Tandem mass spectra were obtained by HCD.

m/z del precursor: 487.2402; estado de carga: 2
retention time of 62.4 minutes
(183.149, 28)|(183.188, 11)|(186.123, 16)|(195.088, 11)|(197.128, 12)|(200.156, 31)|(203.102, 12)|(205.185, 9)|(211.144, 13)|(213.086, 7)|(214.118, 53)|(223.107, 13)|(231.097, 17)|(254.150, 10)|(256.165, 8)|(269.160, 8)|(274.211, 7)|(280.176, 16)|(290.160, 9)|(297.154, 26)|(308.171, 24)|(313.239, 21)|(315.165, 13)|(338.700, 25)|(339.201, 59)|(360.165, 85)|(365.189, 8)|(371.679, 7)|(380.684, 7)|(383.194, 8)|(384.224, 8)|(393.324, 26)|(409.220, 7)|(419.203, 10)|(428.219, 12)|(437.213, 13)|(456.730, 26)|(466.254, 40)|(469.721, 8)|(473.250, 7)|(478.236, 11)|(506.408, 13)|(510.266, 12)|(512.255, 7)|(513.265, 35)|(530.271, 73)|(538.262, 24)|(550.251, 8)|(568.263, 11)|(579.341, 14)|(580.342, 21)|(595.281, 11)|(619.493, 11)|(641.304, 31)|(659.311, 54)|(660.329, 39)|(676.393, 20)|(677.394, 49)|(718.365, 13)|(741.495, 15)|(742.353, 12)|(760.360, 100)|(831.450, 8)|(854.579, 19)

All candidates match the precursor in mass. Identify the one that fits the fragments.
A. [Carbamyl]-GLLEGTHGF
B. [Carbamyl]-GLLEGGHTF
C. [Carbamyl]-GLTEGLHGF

C.

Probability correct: 99%
Peak assignments:
y2: 223.107
y3: 360.165
y4: 473.250
y5: 530.271
y6: 659.311
y7: 760.360
y7 2+: 380.684
b2: 214.118
b3: 315.165
y6-H2O: 641.304
y7-H2O: 742.353
y7-H2O 2+: 371.679
y8-H2O 2+: 428.219
b3-H2O: 297.154
a2: 186.123
precursor-H2O 2+: 478.236
int GLH: 308.171
int GLHG: 365.189
int EGLH: 437.213